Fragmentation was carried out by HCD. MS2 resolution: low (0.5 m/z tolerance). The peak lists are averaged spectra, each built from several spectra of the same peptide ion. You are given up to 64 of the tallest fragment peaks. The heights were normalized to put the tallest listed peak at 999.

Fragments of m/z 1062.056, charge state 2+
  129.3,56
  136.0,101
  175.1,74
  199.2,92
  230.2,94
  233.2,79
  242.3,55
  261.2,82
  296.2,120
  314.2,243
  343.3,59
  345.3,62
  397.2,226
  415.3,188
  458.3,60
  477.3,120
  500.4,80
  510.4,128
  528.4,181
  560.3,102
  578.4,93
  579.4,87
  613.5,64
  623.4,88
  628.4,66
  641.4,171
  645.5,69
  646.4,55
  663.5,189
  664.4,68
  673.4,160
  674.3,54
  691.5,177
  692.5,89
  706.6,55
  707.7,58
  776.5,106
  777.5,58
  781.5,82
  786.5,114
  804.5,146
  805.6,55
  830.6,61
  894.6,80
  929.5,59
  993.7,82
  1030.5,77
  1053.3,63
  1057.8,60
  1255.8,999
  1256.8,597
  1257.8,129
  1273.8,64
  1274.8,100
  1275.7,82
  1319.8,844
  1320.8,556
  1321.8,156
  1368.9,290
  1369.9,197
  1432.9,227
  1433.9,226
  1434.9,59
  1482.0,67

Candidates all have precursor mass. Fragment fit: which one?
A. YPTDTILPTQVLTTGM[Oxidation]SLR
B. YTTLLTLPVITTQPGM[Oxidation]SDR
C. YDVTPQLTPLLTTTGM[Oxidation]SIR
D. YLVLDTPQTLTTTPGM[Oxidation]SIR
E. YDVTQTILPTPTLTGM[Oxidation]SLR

YPTDTILPTQVLTTGM[Oxidation]SLR, candidate A.

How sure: very strong
Ions assigned:
ion	m/z
y1+	175.1
a2+	233.2
b2+	261.2
b3-NH3+	345.3
b4+	477.3
b5-H2O+	560.3
b5+	578.4
y5+	579.4
a6+ or y6-NH3+	663.5
b6-H2O+	673.4
b6-H2O+ iso1	674.3
b6+	691.5
b6+ iso1	692.5
a7+	776.5
y7+	781.5
b7-H2O+	786.5
b7+	804.5
b7+ iso1	805.6
y8+	894.6
y9+	993.7
parent-H2O++	1053.3
y12+	1319.8
y12+ iso1	1320.8
y13+	1432.9
y13+ iso1	1433.9